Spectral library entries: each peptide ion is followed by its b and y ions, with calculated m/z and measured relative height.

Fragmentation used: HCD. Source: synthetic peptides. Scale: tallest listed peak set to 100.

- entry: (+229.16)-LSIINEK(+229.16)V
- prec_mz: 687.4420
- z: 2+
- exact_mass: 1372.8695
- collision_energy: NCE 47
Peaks
m/z 430.286: 100 b2 / m/z 343.254: 52 b1 / m/z 543.370: 46 b3 / m/z 475.344: 22 y2 / m/z 656.454: 19 b4 / m/z 718.430: 15 y4 / m/z 770.497: 12 b5 / m/z 604.387: 8 y3 / m/z 831.514: 8 y5 / m/z 899.540: 7 b6 /
m/z 1031.630: 4 y7 / m/z 944.598: 2 y6

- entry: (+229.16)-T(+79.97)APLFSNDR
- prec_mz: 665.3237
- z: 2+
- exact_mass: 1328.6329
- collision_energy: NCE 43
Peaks
m/z 175.119: 100 y1 / m/z 848.426: 30 y7 / m/z 638.289: 18 y5 / m/z 919.463: 14 y8 / m/z 411.184: 13 b1 / m/z 491.221: 12 y4 / m/z 751.373: 10 y6 / m/z 290.146: 8 y2 / m/z 404.189: 6 y3 / m/z 482.221: 6 b2 /
m/z 692.358: 6 b4 / m/z 579.274: 2 b3 / m/z 424.717: 1 y7++ / m/z 1040.502: 1 b7

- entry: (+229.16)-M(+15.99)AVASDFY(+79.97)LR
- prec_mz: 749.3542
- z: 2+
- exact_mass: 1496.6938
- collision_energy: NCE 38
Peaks
m/z 175.119: 100 y1 / m/z 678.301: 92 y4 / m/z 1121.503: 25 y9 / m/z 377.206: 23 b1 / m/z 951.397: 23 y7 / m/z 820.407: 14 b6 / m/z 880.360: 14 y6 / m/z 1050.466: 14 y8 / m/z 448.243: 12 b2 / m/z 793.328: 12 y5 /
m/z 288.203: 10 y2 / m/z 547.311: 10 b3 / m/z 531.233: 6 y3 / m/z 618.348: 6 b4 / m/z 967.476: 5 b7 / m/z 705.380: 1 b5 / m/z 1323.589: 1 b9

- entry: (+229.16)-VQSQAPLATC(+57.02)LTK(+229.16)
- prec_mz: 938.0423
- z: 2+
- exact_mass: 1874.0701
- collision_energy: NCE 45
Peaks
m/z 329.239: 100 b1 / m/z 457.297: 77 b2 / m/z 672.388: 62 b4 / m/z 544.329: 47 b3 / m/z 376.276: 38 y1 / m/z 743.425: 35 b5 / m/z 477.323: 28 y2 / m/z 590.407: 11 y3 / m/z 750.438: 9 y4 / m/z 851.486: 6 y5 /
m/z 922.523: 5 y6 / m/z 840.478: 4 b6 / m/z 953.562: 4 b7 / m/z 1132.660: 3 y8 / m/z 1024.599: 2 b8 / m/z 1035.607: 1 y7

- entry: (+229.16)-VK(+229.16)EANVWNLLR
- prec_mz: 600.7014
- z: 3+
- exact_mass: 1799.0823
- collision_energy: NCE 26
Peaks
m/z 756.951: 100 b9++ / m/z 175.119: 85 y1 / m/z 813.493: 82 b10++ / m/z 700.409: 81 b8++ / m/z 408.273: 58 b3++ / m/z 550.347: 57 b6++ / m/z 443.792: 34 b4++ / m/z 701.409: 34 y5 / m/z 736.433: 32 y10++ / m/z 500.813: 31 b5++ /
m/z 643.387: 22 b7++ / m/z 985.558: 20 y8 / m/z 329.239: 13 b1 / m/z 343.752: 13 b2++ / m/z 800.478: 13 y6 / m/z 515.330: 10 y4 / m/z 401.287: 6 y3

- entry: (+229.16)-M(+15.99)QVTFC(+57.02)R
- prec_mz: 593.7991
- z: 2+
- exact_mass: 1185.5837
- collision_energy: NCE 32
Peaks
m/z 175.119: 100 y1 / m/z 810.393: 42 y6 / m/z 705.380: 30 b4 / m/z 604.333: 29 b3 / m/z 583.266: 26 y4 / m/z 377.206: 24 b1 / m/z 505.264: 22 b2 / m/z 852.449: 22 b5 / m/z 682.334: 20 y5 / m/z 482.218: 17 y3 /
m/z 1012.479: 13 b6 / m/z 335.150: 11 y2

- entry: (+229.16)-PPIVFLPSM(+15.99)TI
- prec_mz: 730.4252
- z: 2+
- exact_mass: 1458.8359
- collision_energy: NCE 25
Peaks
m/z 896.581: 100 b6 / m/z 564.270: 54 y5 / m/z 783.497: 21 b5 / m/z 233.150: 10 y2 / m/z 636.428: 10 b4 / m/z 677.354: 7 y6 / m/z 1080.666: 5 b8 / m/z 380.185: 4 y3 / m/z 1227.701: 4 b9 / m/z 537.360: 3 b3